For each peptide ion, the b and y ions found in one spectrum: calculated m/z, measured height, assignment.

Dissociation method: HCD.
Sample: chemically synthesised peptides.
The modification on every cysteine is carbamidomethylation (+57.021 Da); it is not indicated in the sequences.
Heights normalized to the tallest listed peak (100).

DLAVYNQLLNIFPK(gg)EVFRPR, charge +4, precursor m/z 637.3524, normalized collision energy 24
815.465 | 100 = y12^2+
758.923 | 89 = y11^2+
716.729 | 88 = y16^3+
229.118 | 73 = b2
300.155 | 72 = b3
872.007 | 56 = y13^2+
645.359 | 49 = y9^2+
773.430 | 43 = y18^3+
571.825 | 34 = y8^2+
749.751 | 32 = y17^3+
936.036 | 32 = y14^2+
993.058 | 30 = y15^2+
701.901 | 24 = y10^2+
399.224 | 23 = b4
662.374 | 19 = y15^3+
1074.589 | 18 = y16^2+
804.389 | 10 = b7
917.473 | 7 = b8
430.575 | 4 = y9^3+
506.284 | 4 = y11^3+
562.287 | 4 = b5
624.360 | 4 = y14^3+
1030.557 | 3 = b9
1144.600 | 3 = b10
543.979 | 2 = y12^3+
676.330 | 2 = b6
337.708 | 1 = y5^2+
381.552 | 1 = y8^3+
468.270 | 1 = y10^3+
581.674 | 1 = y13^3+

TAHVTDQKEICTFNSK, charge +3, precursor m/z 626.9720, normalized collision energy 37
310.151 | 100 = b3
756.334 | 53 = y6
348.188 | 36 = y3
998.461 | 34 = y8
234.145 | 33 = y2
869.419 | 33 = y7
596.304 | 30 = y5
147.113 | 27 = y1
409.219 | 24 = b4
495.256 | 18 = y4
625.294 | 17 = b6
753.353 | 13 = b7
173.092 | 11 = b2
1126.556 | 9 = y9
505.749 | 8 = b9^2+
785.383 | 8 = y13^2+
313.151 | 7 = b6^2+
510.267 | 7 = b5
881.448 | 7 = b8

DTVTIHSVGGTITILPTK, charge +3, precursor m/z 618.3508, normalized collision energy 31
345.213 | 100 = y3
672.429 | 71 = y6
458.297 | 40 = y4
217.082 | 34 = b2
571.381 | 22 = y5
662.385 | 19 = y13^2+
818.985 | 15 = y16^2+
1000.604 | 15 = y10
1068.532 | 13 = b11
785.513 | 11 = y7
1186.704 | 10 = y12
967.484 | 9 = b10
147.113 | 8 = y1
248.160 | 8 = y2
754.373 | 8 = b7
769.451 | 8 = y15^2+
853.441 | 7 = b8
667.341 | 6 = b6
417.198 | 5 = b4
1099.672 | 5 = y11
316.150 | 4 = b3
910.463 | 4 = b9
718.927 | 3 = y14^2+
943.582 | 3 = y9
336.718 | 2 = y6^2+
393.260 | 2 = y7^2+
534.770 | 2 = b11^2+
641.836 | 2 = b13^2+
886.561 | 2 = y8
530.282 | 1 = b5
1181.616 | 1 = b12
1323.763 | 1 = y13

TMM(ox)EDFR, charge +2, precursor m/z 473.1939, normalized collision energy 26
713.292 | 100 = y5
322.187 | 38 = y2
422.670 | 28 = y6^2+
566.257 | 24 = y4
233.095 | 20 = b2
357.150 | 13 = y5^2+
437.214 | 7 = y3
844.333 | 6 = y6
380.131 | 4 = b3
175.119 | 3 = y1
624.200 | 3 = b5

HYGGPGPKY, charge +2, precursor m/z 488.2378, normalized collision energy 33
569.247 | 100 = b6
838.409 | 43 = y8
675.346 | 41 = y7
301.130 | 28 = b2
182.081 | 17 = y1
415.172 | 13 = b4
561.303 | 12 = y5
407.229 | 10 = y3
310.176 | 8 = y2
666.299 | 7 = b7
285.127 | 5 = b6^2+

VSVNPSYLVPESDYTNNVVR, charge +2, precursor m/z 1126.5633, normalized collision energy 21
1293.607 | 100 = y11
959.520 | 31 = b9
926.957 | 16 = y16^2+
1392.675 | 16 = y12
860.451 | 11 = b8
1505.759 | 9 = y13
400.219 | 6 = b4
747.367 | 6 = b7
983.979 | 6 = y17^2+
175.119 | 3 = y1
1067.512 | 3 = y9
1852.908 | 3 = y16
584.304 | 1 = b6
865.453 | 1 = y7
1668.823 | 1 = y14